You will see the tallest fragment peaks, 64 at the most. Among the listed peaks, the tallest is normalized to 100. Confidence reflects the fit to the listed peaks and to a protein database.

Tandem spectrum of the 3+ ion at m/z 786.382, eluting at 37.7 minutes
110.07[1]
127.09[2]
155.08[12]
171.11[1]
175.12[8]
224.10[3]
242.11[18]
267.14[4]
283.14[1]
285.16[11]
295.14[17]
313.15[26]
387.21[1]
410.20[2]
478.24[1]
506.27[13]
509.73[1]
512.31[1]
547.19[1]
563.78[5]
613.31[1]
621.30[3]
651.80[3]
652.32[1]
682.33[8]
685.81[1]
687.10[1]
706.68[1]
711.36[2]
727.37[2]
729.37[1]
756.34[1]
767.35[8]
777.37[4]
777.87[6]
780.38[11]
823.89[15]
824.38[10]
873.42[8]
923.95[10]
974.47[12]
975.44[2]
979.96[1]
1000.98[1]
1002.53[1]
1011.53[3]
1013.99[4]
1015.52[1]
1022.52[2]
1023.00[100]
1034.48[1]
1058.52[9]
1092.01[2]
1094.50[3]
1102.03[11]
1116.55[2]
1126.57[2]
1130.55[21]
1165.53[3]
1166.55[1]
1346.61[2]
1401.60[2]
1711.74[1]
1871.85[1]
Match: PGSAPTTVIYEDN[+0.9840]QRPSGVPDR (prob. 0.99)
PTMs: deamidation on N13
Monoisotopic mass: 2356.1295 Da
Share of listed intensity explained: 83%
Protein: Immunoglobulin lambda variable 6-57 (IGLV6-57, P01721)
Neutral mass: 2356.124 Da
Explained peaks: 127.09: a2 | 155.08: b2 | 175.12: y1 | 224.10: b3-H2O | 242.11: b3 | 285.16: a4 | 295.14: b4-H2O | 313.15: b4 | 410.20: b5 | 506.27: y9^2+ | 563.78: y10^2+ | 621.30: y11^2+ | 685.81: y12^2+ | 711.36: b8 | 727.37: y7 | 767.35: y13^2+ | 780.38: parent-H2O^3+ | 823.89: y14^2+ | 873.42: y15^2+ | 923.95: y16^2+ | 974.47: y17^2+ | 1011.53: y9 | 1013.99: y18-H2O^2+ | 1023.00: y18^2+ | 1058.52: y19^2+ | 1092.01: b21^2+ | 1102.03: y20^2+ | 1116.55: b11 | 1126.57: y10 | 1130.55: y21^2+ | 1346.61: b13

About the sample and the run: Sample origin: Homo sapiens. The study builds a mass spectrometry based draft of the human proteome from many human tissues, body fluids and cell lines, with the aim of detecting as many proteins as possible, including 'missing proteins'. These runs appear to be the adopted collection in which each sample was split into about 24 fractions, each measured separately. The protease here was trypsin. The experiment used HCD for fragmentation.